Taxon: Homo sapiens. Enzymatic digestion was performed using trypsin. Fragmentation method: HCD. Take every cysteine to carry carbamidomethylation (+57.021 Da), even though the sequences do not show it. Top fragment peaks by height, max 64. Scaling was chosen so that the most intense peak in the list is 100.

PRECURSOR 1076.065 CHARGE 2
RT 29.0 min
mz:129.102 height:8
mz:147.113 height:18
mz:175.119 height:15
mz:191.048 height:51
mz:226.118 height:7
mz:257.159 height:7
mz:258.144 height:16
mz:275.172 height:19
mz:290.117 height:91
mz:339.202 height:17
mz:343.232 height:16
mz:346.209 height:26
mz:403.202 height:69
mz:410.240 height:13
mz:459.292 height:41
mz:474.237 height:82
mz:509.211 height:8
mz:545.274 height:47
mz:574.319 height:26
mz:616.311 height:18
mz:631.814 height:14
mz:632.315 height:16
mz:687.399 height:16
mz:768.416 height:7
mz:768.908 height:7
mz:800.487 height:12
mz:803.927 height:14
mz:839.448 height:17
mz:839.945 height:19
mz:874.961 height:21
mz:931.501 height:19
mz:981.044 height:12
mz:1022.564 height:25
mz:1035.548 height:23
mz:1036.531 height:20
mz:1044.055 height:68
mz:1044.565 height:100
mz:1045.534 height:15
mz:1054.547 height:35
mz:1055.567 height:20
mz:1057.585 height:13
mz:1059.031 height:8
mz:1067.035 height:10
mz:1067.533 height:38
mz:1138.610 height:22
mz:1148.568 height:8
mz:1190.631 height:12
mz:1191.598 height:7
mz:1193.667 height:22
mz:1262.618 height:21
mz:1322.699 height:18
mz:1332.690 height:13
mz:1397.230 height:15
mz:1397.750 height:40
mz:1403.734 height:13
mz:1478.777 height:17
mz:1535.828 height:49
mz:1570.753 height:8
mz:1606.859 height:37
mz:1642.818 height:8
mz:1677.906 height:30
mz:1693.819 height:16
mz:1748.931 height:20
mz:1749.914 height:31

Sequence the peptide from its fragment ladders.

Precursor record: m/z 1076.065 | charge 2+ | neutral mass 2150.115 Da.

y series, reading in from the C-terminus, initial value water plus a proton (19.018):
y1 147.113: +128.095 = K
y2 275.172: +128.059 = Q
y3 346.209: +71.037 = A
y4 459.292: +113.083 = L/I
y5 574.319: +115.027 = D
y6 687.399: +113.080 = L/I
y7 800.487: +113.088 = L/I
y? 1193.667: +393.180 = unidentified residues
y? 1322.699: +129.032 = E
y? 1478.777: +156.078 = possibly G + V
What is left from the last y ion to MH+: 672.35 = unidentified residues

In the b series, reading runs from the N-terminus and begins at a proton (1.007):
b1 191.048: +190.041 = M(+15.99) with the terminal +43.01
b2 290.117: +99.069 = V
b3 403.202: +113.085 = L/I
b4 474.237: +71.035 = A
b5 545.274: +71.037 = A
b6 616.311: +71.037 = A

Between the cleavages of b 616.311 and y 1478.777, by the precursor mass: 57.04 = G

Combined: (+43.01)-M(+15.99)VLAAAG(156.078 Da)E(393.180 Da)LLDLAQK. These steps give only the mass of each gap. Mass does not tell L from I, so L stands for either.

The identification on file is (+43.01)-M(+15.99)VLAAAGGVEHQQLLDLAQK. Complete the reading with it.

The gap of 156.078 is GV, calculated 156.090.
The gap of 393.180 is HQQ, calculated 393.176.
The whole peptide comes to 2150.115 Da, against 2150.115 measured.

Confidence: 0.99
Annotated peaks: y(1)-H2O at 129.102 | y(1) at 147.113 | b(1) at 191.048 | b(2)-CH4SO at 226.118 | y(2)-H2O at 257.159 | y(2)-NH3 at 258.144 | y(2) at 275.172 | b(2) at 290.117 | b(3)-CH4SO at 339.202 | y(3) at 346.209 | b(3) at 403.202 | b(4)-CH4SO at 410.240 | y(4) at 459.292 | b(4) at 474.237 | b(5) at 545.274 | y(5) at 574.319 | b(6) at 616.311 | y(6) at 687.399 | y(14)^2 at 768.416 | y(7) at 800.487 | y(15)^2 at 803.927 | y(16)^2 at 839.448 | y(16)^2 iso1 at 839.945 | y(17)^2 at 874.961 | y(18)^2 at 931.501 | y(19)^2 at 981.044 | precursor-NH3^2 at 1067.533 | y(10) at 1193.667 | y(11) at 1322.699 | y(13) at 1478.777 | y(14) at 1535.828 | y(15) at 1606.859 | y(16) at 1677.906 | y(17) at 1748.931